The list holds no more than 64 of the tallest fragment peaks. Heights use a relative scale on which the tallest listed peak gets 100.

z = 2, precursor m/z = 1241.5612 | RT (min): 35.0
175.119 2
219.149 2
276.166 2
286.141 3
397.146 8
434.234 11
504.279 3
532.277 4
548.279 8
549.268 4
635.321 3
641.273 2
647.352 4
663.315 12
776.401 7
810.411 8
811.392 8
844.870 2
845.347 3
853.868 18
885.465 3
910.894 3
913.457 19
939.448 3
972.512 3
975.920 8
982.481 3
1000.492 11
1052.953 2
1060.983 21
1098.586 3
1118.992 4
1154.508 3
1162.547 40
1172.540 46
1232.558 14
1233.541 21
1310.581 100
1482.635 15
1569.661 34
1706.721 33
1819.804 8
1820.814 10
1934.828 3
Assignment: FVDGLMIHSGDPC[Carbamidomethyl]NEYVNSATR
Estimated confidence: 99%
Theoretical neutral mass: 2481.1053 Da
Bond coverage: 14 of 21
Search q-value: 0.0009
Fragment matches:
175.119 2 y1
219.149 2 a2
276.166 2 y2
286.141 3 DGL internal
397.146 8 HSGD internal
434.234 11 y4
504.279 3 a5
532.277 4 b5
548.279 8 y5
549.268 4 none
635.321 3 a6
641.273 2 none
647.352 4 y6
663.315 12 b6
776.401 7 b7
810.411 8 y7
811.392 8 none
844.870 2 y15-H2O++
845.347 3 y15-NH3++
853.868 18 y15++
885.465 3 a8
910.894 3 none
913.457 19 b8
939.448 3 y8
972.512 3 none
975.920 8 y17++
982.481 3 b9-H2O
1000.492 11 b9
1052.953 2 none
1060.983 21 y19++
1098.586 3 none
1118.992 4 none
1154.508 3 b21++
1162.547 40 none
1172.540 46 b11
1232.558 14 p-H2O++
1233.541 21 none
1310.581 100 y11
1482.635 15 y13
1569.661 34 y14
1706.721 33 y15
1819.804 8 y16
1820.814 10 y16 isotope
1934.828 3 b17

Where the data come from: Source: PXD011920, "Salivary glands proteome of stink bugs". Conditions of this sample: material: salivary glands (mature females); extract: soluble protein, trypsin digest. Protein digestion was performed with trypsin. Run on Q Exactive Plus.